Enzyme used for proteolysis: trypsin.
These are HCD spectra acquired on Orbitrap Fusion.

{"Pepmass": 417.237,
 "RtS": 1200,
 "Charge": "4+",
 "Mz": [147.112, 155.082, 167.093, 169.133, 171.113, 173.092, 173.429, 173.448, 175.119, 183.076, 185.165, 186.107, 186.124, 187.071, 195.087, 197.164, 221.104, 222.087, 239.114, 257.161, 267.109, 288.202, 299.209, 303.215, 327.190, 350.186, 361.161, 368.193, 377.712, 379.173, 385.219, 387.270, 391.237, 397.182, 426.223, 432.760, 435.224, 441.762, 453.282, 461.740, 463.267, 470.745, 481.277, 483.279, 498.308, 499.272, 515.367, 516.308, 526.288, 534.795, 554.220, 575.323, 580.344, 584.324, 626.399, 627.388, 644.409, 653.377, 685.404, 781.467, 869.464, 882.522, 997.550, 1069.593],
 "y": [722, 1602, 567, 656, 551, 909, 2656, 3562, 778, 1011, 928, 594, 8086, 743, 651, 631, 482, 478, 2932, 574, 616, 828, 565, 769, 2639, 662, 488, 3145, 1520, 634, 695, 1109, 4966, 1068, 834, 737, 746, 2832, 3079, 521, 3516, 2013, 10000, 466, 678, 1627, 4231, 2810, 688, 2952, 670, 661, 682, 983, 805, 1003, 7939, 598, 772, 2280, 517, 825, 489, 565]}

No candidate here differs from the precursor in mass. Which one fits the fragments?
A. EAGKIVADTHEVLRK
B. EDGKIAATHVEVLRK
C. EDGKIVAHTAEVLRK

Pick A, EAGKIVADTHEVLRK. b and y ions that find a matching peak: 12 for A, 4 for B and 4 for C.

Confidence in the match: confident
Fragment matches:
147.112	y1
171.113	int(VA)
173.092	a2
183.076	b2-H2O
186.124	int(GK)
187.071	int(AD)
221.104	int(TH-H2O)
239.114	int(TH)
257.161	int(AGK)
267.109	int(HE)
299.209	int(GKI)
303.215	y2
368.193	b4-H2O
391.237	y6++
432.760	y7-H2O++
441.762	y7++
481.277	b5-H2O
498.308	int(EVLR)
499.272	y8++
515.367	y4
526.288	y9-NH3++
534.795	y9++
575.323	y10-H2O++
580.344	b6-H2O
584.324	y10++
626.399	y5-H2O
627.388	y5-NH3
644.409	y5
781.467	y6
882.522	y7
997.550	y8